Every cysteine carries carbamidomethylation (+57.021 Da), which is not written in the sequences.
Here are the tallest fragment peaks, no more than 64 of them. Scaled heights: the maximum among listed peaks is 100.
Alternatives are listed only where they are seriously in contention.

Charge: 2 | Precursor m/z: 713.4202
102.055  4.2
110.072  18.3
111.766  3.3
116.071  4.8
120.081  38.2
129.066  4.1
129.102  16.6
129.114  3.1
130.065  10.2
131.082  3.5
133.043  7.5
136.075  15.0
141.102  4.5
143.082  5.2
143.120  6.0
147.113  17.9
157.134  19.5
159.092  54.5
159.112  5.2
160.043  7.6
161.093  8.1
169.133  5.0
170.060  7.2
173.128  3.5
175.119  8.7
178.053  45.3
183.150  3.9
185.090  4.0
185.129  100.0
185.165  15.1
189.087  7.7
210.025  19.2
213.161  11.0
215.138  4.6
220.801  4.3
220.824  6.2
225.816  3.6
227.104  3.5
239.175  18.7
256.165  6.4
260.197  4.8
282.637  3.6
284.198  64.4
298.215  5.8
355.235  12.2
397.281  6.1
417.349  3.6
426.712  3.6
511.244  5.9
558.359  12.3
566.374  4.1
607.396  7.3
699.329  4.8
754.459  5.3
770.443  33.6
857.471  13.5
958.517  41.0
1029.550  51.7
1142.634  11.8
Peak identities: 147.113 -> y1 +K, 260.197 -> y2 +I, 558.359 -> y5 +ANI, 770.443 -> y7 +PD, 857.471 -> y8 +S, 958.517 -> y9 +T, 1029.550 -> y10 +A, 1142.634 -> y11 +L, 185.129 -> b2 +LA, 284.198 -> b3 +V, 397.281 -> b4 +L, 129.102 -> y1-H2O, 157.134 -> a2, 161.093 -> internal TS-CO, 185.090 -> internal SP, 185.165 -> internal VL-CO, 189.087 -> internal TS, 213.161 -> internal VL, 355.235 -> internal AVLA
First choice: LAVLATSPDANIIK, probability 0.99
Elemental formula: C64H112N16O20; Precursor error: +1.4 ppm; Explained intensity: 54%; Backbone bonds with an ion: 9 of 13; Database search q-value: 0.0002; Neutral mass: 1424.826 Da

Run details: Enzyme used for proteolysis: trypsin. Source instrument: Orbitrap Fusion. Multiply charged fragments may be listed at their singly charged m/z, since the data were charge-deconvoluted.